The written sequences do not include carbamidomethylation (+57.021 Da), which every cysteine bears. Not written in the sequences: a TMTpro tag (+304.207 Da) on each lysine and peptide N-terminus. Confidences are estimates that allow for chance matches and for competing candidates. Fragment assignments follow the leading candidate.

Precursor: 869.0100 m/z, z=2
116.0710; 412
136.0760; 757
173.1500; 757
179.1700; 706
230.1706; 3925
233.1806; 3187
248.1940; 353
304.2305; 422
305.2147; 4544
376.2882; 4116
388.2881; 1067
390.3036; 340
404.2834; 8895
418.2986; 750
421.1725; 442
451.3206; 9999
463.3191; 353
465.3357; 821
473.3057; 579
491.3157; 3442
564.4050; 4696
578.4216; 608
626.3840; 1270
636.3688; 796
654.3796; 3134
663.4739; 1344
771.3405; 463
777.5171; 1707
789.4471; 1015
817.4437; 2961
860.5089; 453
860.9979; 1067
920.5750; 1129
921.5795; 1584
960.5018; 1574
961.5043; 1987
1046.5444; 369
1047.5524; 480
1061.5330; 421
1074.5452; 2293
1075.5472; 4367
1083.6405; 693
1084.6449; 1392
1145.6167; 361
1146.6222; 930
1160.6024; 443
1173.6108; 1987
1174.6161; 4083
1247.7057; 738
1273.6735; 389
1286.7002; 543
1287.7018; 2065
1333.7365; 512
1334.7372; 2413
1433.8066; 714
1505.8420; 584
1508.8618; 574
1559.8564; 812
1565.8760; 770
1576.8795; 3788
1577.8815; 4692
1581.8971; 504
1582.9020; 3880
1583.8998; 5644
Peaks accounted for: 136.08 is Y immonium | 305.21 is cleaved tag | 376.29 is a1 | 404.28 is b1 | 421.17 is int(YE[Methyl]N) | 451.32 is y1 | 463.32 is a2 | 473.31 is b2-H2O | 491.32 is b2 | 564.41 is y2 | 626.38 is a3 | 636.37 is b3-H2O | 654.38 is b3 | 663.47 is y3 | 777.52 is y4 | 789.45 is a4 | 817.44 is b4 | 920.58 is y5 | 960.50 is b5 | 1046.54 is a6 | 1047.55 is a6 isotope | 1074.55 is b6 | 1083.64 is y6 | 1145.62 is a7 | 1173.61 is b7 | 1286.70 is b8 | 1333.74 is y8
ID: VSYYE[Methyl]NVIK
How sure: 0.90
Precursor error: +2.8 ppm | Matched intensity: 51% | Cleavages seen: 8 of 8 | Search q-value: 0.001 | Organism: Homo sapiens | Residues the ladder does not order: none

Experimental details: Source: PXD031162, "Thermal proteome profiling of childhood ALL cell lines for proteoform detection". Sample: Homo sapiens. The sample: material: cells; health: childhood B cell precursor acute lymphoblastic leukemia; extract: soluble protein after heat treatment; fraction: 56. Protease: trypsin. The fragmentation method was HCD, and the measurements were made on Q Exactive HF.